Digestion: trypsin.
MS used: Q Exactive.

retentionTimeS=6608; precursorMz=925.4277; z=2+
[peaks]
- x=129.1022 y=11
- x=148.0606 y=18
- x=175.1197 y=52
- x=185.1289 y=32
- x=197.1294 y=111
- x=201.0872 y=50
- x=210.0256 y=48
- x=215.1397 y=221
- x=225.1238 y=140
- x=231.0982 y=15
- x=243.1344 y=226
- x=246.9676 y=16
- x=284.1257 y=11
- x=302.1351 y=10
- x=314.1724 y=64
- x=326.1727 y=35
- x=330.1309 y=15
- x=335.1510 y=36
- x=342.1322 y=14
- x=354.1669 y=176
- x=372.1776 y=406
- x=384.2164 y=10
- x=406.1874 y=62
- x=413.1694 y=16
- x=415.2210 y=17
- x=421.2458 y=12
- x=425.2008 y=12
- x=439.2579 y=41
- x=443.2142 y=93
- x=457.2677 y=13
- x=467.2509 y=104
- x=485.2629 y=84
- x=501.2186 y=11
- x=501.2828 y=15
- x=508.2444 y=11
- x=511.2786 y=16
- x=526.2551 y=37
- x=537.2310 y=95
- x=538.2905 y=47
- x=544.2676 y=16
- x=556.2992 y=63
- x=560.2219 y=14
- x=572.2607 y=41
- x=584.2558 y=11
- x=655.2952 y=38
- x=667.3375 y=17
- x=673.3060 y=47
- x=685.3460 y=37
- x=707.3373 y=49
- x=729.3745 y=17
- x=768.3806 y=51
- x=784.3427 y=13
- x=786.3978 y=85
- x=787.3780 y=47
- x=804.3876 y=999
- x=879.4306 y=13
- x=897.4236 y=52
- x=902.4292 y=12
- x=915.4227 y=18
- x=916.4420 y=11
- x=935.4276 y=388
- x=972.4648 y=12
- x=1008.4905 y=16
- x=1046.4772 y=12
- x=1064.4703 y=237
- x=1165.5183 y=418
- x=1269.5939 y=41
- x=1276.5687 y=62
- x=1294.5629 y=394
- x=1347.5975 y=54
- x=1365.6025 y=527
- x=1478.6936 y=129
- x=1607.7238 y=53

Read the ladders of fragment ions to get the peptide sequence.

Since the precursor at m/z 925.4277 has charge 2+, its neutral mass is 1848.841 Da.

The y ladder begins at 19.018 (water plus a proton) and is read from the C-terminus:
y1 175.1197: +156.1019 = R
y2 335.1510: +160.0313 = C(+57.02)
y3 406.1874: +71.0364 = A
y4 537.2310: +131.0436 = M
y6 707.3373: +170.1063 = a gap that could be A + V, or G + L/I
y7 804.3876: +97.0503 = P
y8 935.4276: +131.0400 = M
y9 1064.4703: +129.0427 = E
y10 1165.5183: +101.0480 = T
y11 1294.5629: +129.0446 = E
y12 1365.6025: +71.0396 = A
y13 1478.6936: +113.0911 = L/I
y14 1607.7238: +129.0302 = E
Between the last y ion and the whole peptide (MH+): 242.12 = a gap that could be E + L/I, or K + N

The b ladder begins at 1.007 (a proton) and is read from the N-terminus:
b2 243.1344: +242.1271 = a gap that could be E + L/I, or K + N
b3 372.1776: +129.0432 = E
b4 485.2629: +113.0853 = L/I
b5 556.2992: +71.0363 = A
b6 685.3460: +129.0468 = E
b7 786.3978: +101.0518 = T
b9 1046.4772: +260.0794 = a gap that could be E + M

Partial sequence: [242.1271 Da]ELAETEMP[170.1063 Da]MAC[+57.0215]R. Any L could be I.

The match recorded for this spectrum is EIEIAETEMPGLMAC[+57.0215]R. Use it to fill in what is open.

The gap of 242.1271 is EI, calculated 242.127.
The gap of 170.1063 is GL, calculated 170.106.
Peptide mass: 1848.842 Da (calculated).

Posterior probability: 99%
Peak identities: 175.1197 is y1 | 185.1289 is internal-IA | 201.0872 is internal-AE | 215.1397 is a2 | 225.1238 is b2-H2O | 231.0982 is internal-ET | 243.1344 is b2 | 284.1257 is internal-AET-H2O | 302.1351 is internal-AET | 314.1724 is internal-EIA | 335.1510 is y2 | 354.1669 is b3-H2O | 372.1776 is b3 | 406.1874 is y3 | 415.2210 is internal-IAET | 443.2142 is internal-EIAE | 457.2677 is a4 | 467.2509 is b4-H2O | 485.2629 is b4 | 537.2310 is y4 | 538.2905 is b5-H2O | 556.2992 is b5 | 667.3375 is b6-H2O | 685.3460 is b6 | 707.3373 is y6 | 768.3806 is b7-H2O | 786.3978 is b7 | 804.3876 is y7 | 897.4236 is b8-H2O | 935.4276 is y8 | 1046.4772 is b9 | 1064.4703 is y9 | 1165.5183 is y10 | 1294.5629 is y11 | 1347.5975 is y12-H2O | 1365.6025 is y12 | 1478.6936 is y13 | 1607.7238 is y14